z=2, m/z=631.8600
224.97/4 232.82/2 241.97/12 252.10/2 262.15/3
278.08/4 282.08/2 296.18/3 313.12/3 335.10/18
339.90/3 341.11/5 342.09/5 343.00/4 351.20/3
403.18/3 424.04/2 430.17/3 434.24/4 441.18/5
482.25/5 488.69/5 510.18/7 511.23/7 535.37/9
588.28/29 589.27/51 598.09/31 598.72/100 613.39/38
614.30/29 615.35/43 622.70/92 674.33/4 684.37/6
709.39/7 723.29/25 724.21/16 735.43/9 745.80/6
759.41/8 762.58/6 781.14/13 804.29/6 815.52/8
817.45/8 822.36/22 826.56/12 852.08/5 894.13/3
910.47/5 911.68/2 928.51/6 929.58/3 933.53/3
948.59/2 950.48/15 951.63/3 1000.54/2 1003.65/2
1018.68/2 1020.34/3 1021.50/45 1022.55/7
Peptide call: LQAQSLSTVGPR[+6.0201] [firm, 99%]
Precursor mass error: -2.5 ppm; Share of listed intensity explained: 35%; Cleavages seen: 8 of 11; Source protein: U4/U6.U5 tri-snRNP-associated protein 1 (SART1, O43290); Residues: 374-385; Measured neutral mass: 1261.705 Da; Residues whose order the peaks leave open: L1-Q2, L6-S7, P11-R12
Fragment assignments:
224.97/4(b2-17) 232.82/2(none) 241.97/12(b2) 252.10/2(none) 262.15/3(none)
278.08/4(y2) 282.08/2(none) 296.18/3(b3-17) 313.12/3(b3) 335.10/18(y3)
339.90/3(none) 341.11/5(none) 342.09/5(none) 343.00/4(none) 351.20/3(none)
403.18/3(none) 424.04/2(b4-17) 430.17/3(none) 434.24/4(y4) 441.18/5(b4)
482.25/5(none) 488.69/5(none) 510.18/7(b5-18) 511.23/7(none) 535.37/9(y5)
588.28/29(none) 589.27/51(none) 598.09/31(none) 598.72/100(none) 613.39/38(none)
614.30/29(none) 615.35/43(none) 622.70/92(prec-18^2) 674.33/4(none) 684.37/6(none)
709.39/7(none) 723.29/25(none) 724.21/16(none) 735.43/9(y7) 745.80/6(none)
759.41/8(none) 762.58/6(none) 781.14/13(none) 804.29/6(none) 815.52/8(none)
817.45/8(none) 822.36/22(y8) 826.56/12(none) 852.08/5(none) 894.13/3(none)
910.47/5(b9-18) 911.68/2(none) 928.51/6(b9) 929.58/3(b9 M+1) 933.53/3(y9-17)
948.59/2(none) 950.48/15(y9) 951.63/3(y9 M+1) 1000.54/2(none) 1003.65/2(y10-18)
1018.68/2(none) 1020.34/3(none) 1021.50/45(y10) 1022.55/7(y10 M+1)

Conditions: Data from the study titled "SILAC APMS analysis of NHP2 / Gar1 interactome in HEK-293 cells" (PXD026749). Species of origin: Homo sapiens. Sample conditions: strain: HEK293 Flp-In T-REx; material: GFP-Trap immunoprecipitate from whole-cell extract; treatment: doxycycline induction of GFP-tagged bait; time: 3 h induction; extract: SDS-PAGE gel slices, in-gel trypsin digest; mixed silac conditions: parental control cells (light), GFP-NHP2 (medium), GFP-GAR1 (heavy). Digestion enzyme: trypsin. Spectra from LTQ Orbitrap Elite. Expect fragment mass errors of up to 0.5 m/z.